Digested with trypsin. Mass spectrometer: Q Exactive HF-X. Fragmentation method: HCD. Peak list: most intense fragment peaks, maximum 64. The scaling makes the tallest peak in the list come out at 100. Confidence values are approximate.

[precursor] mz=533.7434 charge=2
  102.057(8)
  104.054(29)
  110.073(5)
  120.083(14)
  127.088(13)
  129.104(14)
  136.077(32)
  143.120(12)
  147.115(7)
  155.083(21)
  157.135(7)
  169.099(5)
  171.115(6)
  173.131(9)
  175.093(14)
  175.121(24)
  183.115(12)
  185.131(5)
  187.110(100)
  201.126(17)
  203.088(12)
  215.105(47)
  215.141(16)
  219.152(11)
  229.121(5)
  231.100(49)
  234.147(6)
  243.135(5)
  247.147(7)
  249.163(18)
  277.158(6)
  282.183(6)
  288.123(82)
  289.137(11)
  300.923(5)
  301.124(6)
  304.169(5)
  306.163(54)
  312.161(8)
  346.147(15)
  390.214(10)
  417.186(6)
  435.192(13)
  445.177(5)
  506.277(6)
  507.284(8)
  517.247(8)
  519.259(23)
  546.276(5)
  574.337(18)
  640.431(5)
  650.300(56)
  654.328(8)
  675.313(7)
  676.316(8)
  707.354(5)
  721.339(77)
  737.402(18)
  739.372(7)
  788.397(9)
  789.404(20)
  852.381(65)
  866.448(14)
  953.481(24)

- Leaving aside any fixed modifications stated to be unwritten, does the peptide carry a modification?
  The answer is no.

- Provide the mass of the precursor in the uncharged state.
  1065.472 Da; that is (m/z − 1.00728) times 2.

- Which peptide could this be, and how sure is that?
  {"DVMAMENTR": "almost certain, 99%"}

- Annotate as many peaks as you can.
  immonium E 102.06; immonium M 104.05; y1 175.12; a2 187.11; b2 215.11; b3 346.15; y3 390.21; b4 417.19; y4 519.26; y5 650.30; y6 721.34; y7 852.38